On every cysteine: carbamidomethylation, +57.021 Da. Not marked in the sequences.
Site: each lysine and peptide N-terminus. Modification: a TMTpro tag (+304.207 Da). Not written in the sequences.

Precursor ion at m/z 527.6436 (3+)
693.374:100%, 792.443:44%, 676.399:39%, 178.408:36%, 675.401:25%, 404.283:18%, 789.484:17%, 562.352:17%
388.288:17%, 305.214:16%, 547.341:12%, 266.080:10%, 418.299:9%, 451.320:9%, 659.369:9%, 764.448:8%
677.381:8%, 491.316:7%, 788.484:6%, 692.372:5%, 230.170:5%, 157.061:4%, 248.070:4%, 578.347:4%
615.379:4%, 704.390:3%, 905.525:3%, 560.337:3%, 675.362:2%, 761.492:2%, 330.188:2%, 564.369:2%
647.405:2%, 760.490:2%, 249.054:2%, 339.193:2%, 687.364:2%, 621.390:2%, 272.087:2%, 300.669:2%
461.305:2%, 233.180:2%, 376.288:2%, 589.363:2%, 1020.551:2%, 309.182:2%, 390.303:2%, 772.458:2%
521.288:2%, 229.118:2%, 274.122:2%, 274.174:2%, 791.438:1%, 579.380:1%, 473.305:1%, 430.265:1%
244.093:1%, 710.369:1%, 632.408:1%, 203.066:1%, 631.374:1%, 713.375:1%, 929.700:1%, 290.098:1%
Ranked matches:
#1 VSSDVID(-h2o)QK (confidence 0.90)
Modifications: dehydration on D7
Molecular formula: C57[13C]14H119N13[15N]4O22
Precursor mass error: +1.5 ppm
Backbone bonds with an ion: 8 of 8
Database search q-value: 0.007
Source protein: Eukaryotic translation initiation factor 3 subunit L (EIF3L, Q9Y262)
Order not fixed by the main ion series: none
Fragment matches: 203.07 (internal SD), 272.09 (internal SSD-H2O), 290.10 (internal SSD), 305.21 (cleaved tag), 330.19 (y3-NH3^2+), 376.29 (a1), 404.28 (b1), 451.32 (y1), 473.31 (b2-H2O), 491.32 (b2), 560.34 (b3-H2O), 562.35 (y2-NH3), 578.35 (b3), 579.38 (y2), 659.37 (y3-NH3), 675.36 (b4-H2O), 676.40 (y3), 693.37 (b4), 764.45 (a5), 772.46 (y4-NH3), 789.48 (y4), 792.44 (b5), 905.53 (b6)

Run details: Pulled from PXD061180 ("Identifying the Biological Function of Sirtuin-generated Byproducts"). The sample was sourced from Homo sapiens. Experimental condition: strain: HCT116; material: cell lysate; extract: soluble fraction after 48-58 °C heat gradient; multiplexed treatments: water control, O-acetyl-ADP-ribose, ADP-ribose, nicotinamide, NAD, AMP (1 mM each). Cleavage enzyme: trypsin. Acquisition details: instrument Orbitrap Fusion Lumos, fragmentation HCD.